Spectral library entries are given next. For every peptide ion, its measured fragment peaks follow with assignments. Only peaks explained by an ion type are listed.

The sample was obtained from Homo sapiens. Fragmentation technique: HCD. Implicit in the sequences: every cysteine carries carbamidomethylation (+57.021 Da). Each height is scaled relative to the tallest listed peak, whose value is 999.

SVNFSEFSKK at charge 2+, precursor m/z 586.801
{"mz": 120.08, "int": 141} <Imm-F>
{"mz": 129.10, "int": 191} <y1-H2O>
{"mz": 130.09, "int": 50} <y1-NH3>
{"mz": 147.11, "int": 111} <y1>
{"mz": 159.11, "int": 999} <a2>
{"mz": 187.11, "int": 333} <b2>
{"mz": 214.12, "int": 24} <internal VN>
{"mz": 216.13, "int": 65} <internal SK>
{"mz": 234.12, "int": 136} <internal NF-CO>
{"mz": 262.12, "int": 63} <internal NF>
{"mz": 275.21, "int": 24} <y2>
{"mz": 301.15, "int": 228} <b3>
{"mz": 362.24, "int": 54} <y3>
{"mz": 363.20, "int": 21} <internal FSK>
{"mz": 364.15, "int": 46} <internal FSE>
{"mz": 420.22, "int": 44} <a4>
{"mz": 448.22, "int": 50} <b4>
{"mz": 451.18, "int": 23} <internal SEFS>
{"mz": 493.75, "int": 113} <y8^2+>
{"mz": 509.31, "int": 91} <y4>
{"mz": 638.35, "int": 75} <y5>
{"mz": 725.38, "int": 380} <y6>
{"mz": 872.45, "int": 202} <y7>
{"mz": 969.48, "int": 110} <y8-NH3>
{"mz": 986.49, "int": 554} <y8>
Estimated probability: 99%

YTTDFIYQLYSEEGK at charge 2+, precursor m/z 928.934
{"mz": 120.08, "int": 268} <Imm-F>
{"mz": 129.10, "int": 117} <y1-H2O>
{"mz": 136.08, "int": 533} <Imm-Y>
{"mz": 204.13, "int": 213} <y2>
{"mz": 217.08, "int": 126} <internal TD>
{"mz": 237.12, "int": 430} <a2>
{"mz": 247.11, "int": 244} <b2-H2O>
{"mz": 265.12, "int": 340} <b2>
{"mz": 315.17, "int": 118} <y3-H2O>
{"mz": 318.13, "int": 131} <internal TTD>
{"mz": 333.18, "int": 158} <y3>
{"mz": 348.16, "int": 148} <b3-H2O>
{"mz": 364.15, "int": 266} <internal TDF>
{"mz": 405.21, "int": 145} <internal IYQ>
{"mz": 462.22, "int": 117} <y4>
{"mz": 465.20, "int": 117} <internal TTDF>
{"mz": 481.19, "int": 241} <b4>
{"mz": 549.25, "int": 504} <y5>
{"mz": 600.27, "int": 158} <a5>
{"mz": 610.25, "int": 124} <b5-H2O>
{"mz": 628.26, "int": 140} <b5>
{"mz": 712.32, "int": 491} <y6>
{"mz": 825.40, "int": 382} <y7>
{"mz": 936.43, "int": 151} <y8-NH3>
{"mz": 953.46, "int": 309} <y8>
{"mz": 1116.52, "int": 999} <y9>
{"mz": 1229.61, "int": 374} <y10>
{"mz": 1376.68, "int": 163} <y11>
{"mz": 1491.71, "int": 119} <y12>
{"mz": 1592.76, "int": 175} <y13>
Estimated probability: 99%